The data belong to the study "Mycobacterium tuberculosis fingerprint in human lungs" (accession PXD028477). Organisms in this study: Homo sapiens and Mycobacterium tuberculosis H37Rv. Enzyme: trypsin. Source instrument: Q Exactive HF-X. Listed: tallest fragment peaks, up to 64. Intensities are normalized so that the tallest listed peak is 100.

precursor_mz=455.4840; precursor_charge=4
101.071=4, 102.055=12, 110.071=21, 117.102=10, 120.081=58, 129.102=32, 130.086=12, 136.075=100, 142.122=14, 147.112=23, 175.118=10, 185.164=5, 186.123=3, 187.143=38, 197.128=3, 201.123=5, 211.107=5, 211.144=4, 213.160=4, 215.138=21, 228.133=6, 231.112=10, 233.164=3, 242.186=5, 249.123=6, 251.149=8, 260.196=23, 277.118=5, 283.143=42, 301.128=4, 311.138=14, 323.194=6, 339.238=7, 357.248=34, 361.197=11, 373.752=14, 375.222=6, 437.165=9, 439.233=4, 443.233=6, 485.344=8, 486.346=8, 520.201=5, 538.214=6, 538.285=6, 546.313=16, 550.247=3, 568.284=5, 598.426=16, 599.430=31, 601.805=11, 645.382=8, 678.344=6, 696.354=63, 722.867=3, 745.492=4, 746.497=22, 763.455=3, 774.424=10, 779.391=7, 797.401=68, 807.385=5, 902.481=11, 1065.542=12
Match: VQFELHYQEVK[+57.0215]WR
Chance of being right: 90%
Other candidates: none
PTMs: carbamidomethylation on K11
Molecular formula: C85H123N23O22
Theoretical neutral mass: 1817.9213 Da
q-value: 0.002
Protein: Inter-alpha-trypsin inhibitor heavy chain H2 (ITIH2, P19823)
Species: Homo sapiens
Order not shown by the fragments: V1-Q2
Labelled peaks: {"175.12": "y1", "361.20": "y2", "546.31": "y3", "645.38": "y4", "323.19": "y4(2+)", "774.42": "y5", "902.48": "y6", "1065.54": "y7", "601.81": "y8(2+)", "439.23": "y9(3+)", "722.87": "y10(2+)", "228.13": "b2", "443.23": "y6-NH3(2+)", "211.11": "b2-NH3", "101.07": "Imm-Q", "102.06": "Imm-E", "110.07": "Imm-H", "120.08": "Imm-F", "136.08": "Imm-Y"}